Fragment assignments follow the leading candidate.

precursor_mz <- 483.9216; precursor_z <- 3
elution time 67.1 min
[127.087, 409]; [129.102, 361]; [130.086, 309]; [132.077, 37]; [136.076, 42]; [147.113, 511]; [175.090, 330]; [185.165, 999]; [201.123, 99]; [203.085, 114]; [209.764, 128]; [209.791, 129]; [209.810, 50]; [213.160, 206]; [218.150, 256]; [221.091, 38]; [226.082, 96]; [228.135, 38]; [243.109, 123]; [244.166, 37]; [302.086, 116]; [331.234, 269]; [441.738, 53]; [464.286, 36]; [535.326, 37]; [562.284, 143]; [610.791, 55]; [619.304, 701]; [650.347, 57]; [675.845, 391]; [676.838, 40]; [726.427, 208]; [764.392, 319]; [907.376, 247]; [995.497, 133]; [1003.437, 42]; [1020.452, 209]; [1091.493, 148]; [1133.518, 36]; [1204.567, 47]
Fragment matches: 147.113 (y1 +K); 218.150 (y2 +A); 331.234 (y3 +L); 995.497 (y8); 562.284 (y9++ +Q); 619.304 (y10++ +N); 675.845 (y11++ +L); 213.160 (b2 +VL); 129.102 (y1-H2O); 130.086 (y1-NH3); 201.123 (y2-NH3); 610.791 (y10-NH3++); 185.165 (a2); 228.135 (int LN); 243.109 (int NQ)
Peptide: VLNQMDRFDLAK
Assignment confidence: 99%
Alternatives: none
Elemental formula: C63H104N18O19S
Calculated mass: 1448.7446 Da
Mass error: -1.1 ppm
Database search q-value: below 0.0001

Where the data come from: Proteins were digested with trypsin. MS2 spectra: HCD, acquired on Q Exactive HF.